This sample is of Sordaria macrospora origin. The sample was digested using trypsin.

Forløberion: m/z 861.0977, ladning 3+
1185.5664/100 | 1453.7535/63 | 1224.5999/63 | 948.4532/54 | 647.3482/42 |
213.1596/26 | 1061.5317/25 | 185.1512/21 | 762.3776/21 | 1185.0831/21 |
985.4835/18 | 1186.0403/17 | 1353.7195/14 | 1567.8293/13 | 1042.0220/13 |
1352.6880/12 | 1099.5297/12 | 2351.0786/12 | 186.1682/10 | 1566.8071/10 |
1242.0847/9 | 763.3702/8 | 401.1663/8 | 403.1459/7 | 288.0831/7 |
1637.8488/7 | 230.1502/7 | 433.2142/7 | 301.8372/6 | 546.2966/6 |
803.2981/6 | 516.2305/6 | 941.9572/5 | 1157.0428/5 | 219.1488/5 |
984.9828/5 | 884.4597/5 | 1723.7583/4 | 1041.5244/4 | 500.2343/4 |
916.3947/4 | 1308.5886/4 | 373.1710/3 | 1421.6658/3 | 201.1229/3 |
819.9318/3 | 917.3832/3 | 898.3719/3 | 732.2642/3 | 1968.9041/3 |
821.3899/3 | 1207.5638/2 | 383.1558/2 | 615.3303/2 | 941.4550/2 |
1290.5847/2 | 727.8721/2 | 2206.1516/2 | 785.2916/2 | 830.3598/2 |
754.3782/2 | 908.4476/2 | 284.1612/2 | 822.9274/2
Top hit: VIGDDLSDEAITKYLWDTLNSGR (prob. 0.99)
Molecular formula: C113H177N29O40
Share of listed intensity explained: 54%
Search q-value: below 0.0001
Protein match: Citrate synthase (SMACR_02401, A0A8S8ZFM5)
Residues: 323-345
Taxon: Sordaria macrospora
Measured neutral mass: 2580.271 Da
Order not shown by the fragments: V1-I2, G3-D5, D8-E9, N20-R23
Assigned peaks:
201.1229 int LS
213.1596 b2
230.1502 int TK
288.0831 int GDD
373.1710 y7-NH3++
401.1663 int IGDD
403.1459 int SDEA
433.2142 y4
500.2343 b5
546.2966 y5
647.3482 y6
762.3776 y7
941.4550 y16++
948.4532 y8
984.9828 y17++
1041.5244 y18++
1061.5317 y9
1207.5638 y10-NH3
1224.5999 y10
1352.6880 y11
1453.7535 y12
1566.8071 y13
1637.8488 y14
2351.0786 y21-H2O